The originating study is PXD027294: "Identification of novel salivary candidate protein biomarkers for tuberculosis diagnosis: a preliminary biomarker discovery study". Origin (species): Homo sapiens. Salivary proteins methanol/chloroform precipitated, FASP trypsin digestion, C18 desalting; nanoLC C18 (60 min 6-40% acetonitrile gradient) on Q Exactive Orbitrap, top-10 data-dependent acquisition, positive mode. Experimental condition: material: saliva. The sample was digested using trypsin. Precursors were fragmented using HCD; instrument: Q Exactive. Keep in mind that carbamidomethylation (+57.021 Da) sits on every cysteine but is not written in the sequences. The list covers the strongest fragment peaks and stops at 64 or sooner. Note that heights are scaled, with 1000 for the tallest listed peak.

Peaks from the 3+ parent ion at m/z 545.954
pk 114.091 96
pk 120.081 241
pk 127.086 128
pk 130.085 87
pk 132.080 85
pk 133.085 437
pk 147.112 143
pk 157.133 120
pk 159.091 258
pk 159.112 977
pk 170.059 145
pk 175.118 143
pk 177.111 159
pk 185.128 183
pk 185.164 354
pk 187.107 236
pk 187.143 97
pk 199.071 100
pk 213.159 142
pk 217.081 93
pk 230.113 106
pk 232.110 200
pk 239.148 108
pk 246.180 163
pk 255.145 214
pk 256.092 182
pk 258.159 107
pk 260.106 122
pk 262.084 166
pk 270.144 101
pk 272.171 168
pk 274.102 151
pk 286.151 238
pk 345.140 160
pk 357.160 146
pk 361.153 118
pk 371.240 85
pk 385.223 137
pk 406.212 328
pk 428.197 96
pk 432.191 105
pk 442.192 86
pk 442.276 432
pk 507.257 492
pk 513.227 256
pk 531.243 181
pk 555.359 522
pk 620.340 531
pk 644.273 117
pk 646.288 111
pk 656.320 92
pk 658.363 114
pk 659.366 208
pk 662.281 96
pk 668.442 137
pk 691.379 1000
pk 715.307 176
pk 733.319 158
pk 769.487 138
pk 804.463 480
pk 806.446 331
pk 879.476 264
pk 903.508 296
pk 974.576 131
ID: SVDTGAMAVLALTCVK (99%)
Elemental formula: C69H122N18O23S2
Share of listed intensity explained: 57%
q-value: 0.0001
Taxon: Homo sapiens
Neutral mass: 1634.840 Da
Residues whose order the peaks leave open: S1-V2, D3-A6
Assignments: {"y1-NH3": 130.085, "y1": 147.112, "internal LA-CO": 157.133, "a2": 159.112, "internal LA": 185.128, "internal VL-CO": 185.164, "b2": 187.107, "internal DT-H2O": 199.071, "internal VL": 213.159, "internal DT": 217.081, "internal TGA": 230.113, "internal CV-CO": 232.110, "y2": 246.180, "internal DTG-H2O": 256.092, "internal CV": 260.106, "internal TC": 262.084, "internal DTG": 274.102, "internal DTGA": 345.140, "internal TCV": 361.153, "y3": 406.212, "b5-H2O": 442.192, "y4": 507.257, "b6-H2O": 513.227, "b6": 531.243, "y5": 620.340, "b7-H2O": 644.273, "b7": 662.281, "y6": 691.379, "b8-H2O": 715.307, "b8": 733.319, "y7": 804.463, "y9": 974.576}